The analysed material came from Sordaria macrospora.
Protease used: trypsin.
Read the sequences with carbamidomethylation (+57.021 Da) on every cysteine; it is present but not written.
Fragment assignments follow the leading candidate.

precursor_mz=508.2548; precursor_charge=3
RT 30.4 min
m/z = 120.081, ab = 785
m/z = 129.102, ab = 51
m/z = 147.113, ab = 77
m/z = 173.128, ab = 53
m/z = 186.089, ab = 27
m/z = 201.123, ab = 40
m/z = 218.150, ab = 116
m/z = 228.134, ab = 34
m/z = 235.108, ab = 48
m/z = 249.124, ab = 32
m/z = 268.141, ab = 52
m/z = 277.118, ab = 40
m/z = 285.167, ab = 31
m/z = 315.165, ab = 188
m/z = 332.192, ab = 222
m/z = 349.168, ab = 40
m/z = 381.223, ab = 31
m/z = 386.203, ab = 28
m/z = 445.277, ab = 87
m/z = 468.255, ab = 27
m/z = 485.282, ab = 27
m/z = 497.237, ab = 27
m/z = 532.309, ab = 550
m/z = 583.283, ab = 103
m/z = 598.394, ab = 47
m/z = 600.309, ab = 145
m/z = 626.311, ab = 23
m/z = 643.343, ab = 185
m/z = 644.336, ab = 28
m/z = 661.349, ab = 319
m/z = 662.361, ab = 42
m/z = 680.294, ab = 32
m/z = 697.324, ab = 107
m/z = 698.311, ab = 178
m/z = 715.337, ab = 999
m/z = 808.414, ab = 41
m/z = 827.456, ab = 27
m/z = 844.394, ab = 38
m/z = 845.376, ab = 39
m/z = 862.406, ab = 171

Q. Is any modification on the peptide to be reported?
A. No, none to report.

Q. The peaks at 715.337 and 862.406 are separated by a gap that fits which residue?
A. The gap comes to 147.069. The residue that fits is phenylalanine (F), residue mass 147.068.

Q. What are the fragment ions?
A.
mz,ion
147.113,y1 +K
218.150,y2 +A
332.192,y3 +N
445.277,y4 +I
532.309,y5 +S
661.349,y6 +E
808.414,y7 +F
285.167,b2 +QR
485.282,b4 +LS
600.309,b5 +D
715.337,b6 +D
862.406,b7 +F
129.102,y1-H2O
201.123,y2-NH3
315.165,y3-NH3
643.343,y6-H2O
268.141,b2-NH3
381.223,b3-NH3
468.255,b4-NH3
583.283,b5-NH3
697.324,b6-H2O
698.311,b6-NH3
349.168,b6-H2O(2+)
844.394,b7-H2O
845.376,b7-NH3
186.089,int(NA)
228.134,int(IN)
249.124,int(FE-CO)
277.118,int(FE)
386.203,int(SINA)
120.081,Imm-F

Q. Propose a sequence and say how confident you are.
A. QRLSDDFESINAK, 99%